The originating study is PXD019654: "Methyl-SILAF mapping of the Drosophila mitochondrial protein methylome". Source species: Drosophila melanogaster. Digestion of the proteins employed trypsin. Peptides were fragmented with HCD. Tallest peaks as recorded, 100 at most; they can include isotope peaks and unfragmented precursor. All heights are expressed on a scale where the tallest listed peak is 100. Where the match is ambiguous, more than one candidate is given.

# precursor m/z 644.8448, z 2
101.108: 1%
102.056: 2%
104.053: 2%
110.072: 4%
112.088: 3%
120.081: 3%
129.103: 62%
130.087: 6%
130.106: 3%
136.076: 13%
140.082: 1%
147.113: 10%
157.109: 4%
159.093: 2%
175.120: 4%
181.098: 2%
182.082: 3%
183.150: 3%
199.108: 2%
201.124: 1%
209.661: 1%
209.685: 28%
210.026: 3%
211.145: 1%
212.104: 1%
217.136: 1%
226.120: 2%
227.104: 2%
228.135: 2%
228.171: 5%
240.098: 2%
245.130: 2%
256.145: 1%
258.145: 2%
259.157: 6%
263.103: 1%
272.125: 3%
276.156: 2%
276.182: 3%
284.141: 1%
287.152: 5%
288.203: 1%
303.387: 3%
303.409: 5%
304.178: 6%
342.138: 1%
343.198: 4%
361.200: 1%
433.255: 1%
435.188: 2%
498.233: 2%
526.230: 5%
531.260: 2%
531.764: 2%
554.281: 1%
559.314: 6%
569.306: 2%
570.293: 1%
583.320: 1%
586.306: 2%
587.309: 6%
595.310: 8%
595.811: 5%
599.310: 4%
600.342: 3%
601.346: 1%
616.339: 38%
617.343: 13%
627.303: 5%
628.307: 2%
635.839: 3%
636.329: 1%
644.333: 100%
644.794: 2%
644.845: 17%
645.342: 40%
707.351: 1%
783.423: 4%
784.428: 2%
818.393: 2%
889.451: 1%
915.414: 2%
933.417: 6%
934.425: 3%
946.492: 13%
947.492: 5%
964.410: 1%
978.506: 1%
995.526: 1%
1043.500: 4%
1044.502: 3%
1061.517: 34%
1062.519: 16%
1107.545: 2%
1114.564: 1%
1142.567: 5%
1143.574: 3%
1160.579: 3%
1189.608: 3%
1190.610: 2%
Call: VKDYGLTLTEK + a sodium ion in place of a proton (+21.982 Da) (site open)
Conf.: 0.90
Protein match: Voltage-dependent anion-selective channel (porin, Q94920); Taxon: Drosophila melanogaster; Observed mass: 1287.675 Da
Explained peaks:
m/z 147.11: y1 +K
m/z 783.42: y7
m/z 946.49: y8 +Y
m/z 1061.52: y9 +D
m/z 531.26: y9^2
m/z 1189.61: y10 +K
m/z 595.31: y10^2
m/z 228.17: b2 +VK
m/z 343.20: b3 +D
m/z 1142.57: b10
m/z 129.10: y1-H2O
m/z 130.09: y1-NH3
m/z 1043.50: y9-H2O
m/z 586.31: y10-H2O^2
m/z 211.15: b2-NH3
m/z 635.84: precursor-H2O^2
m/z 636.33: precursor-NH3^2
m/z 644.85: precursor^2
m/z 101.11: imm(K)
m/z 136.08: imm(Y)
m/z 130.11: y1-H2O isotope
m/z 531.76: y9^2 isotope
m/z 595.81: y10^2 isotope
m/z 784.43: y7 isotope
m/z 947.49: y8 isotope
m/z 1044.50: y9-H2O isotope
m/z 1062.52: y9 isotope
m/z 1143.57: b10 isotope
m/z 1190.61: y10 isotope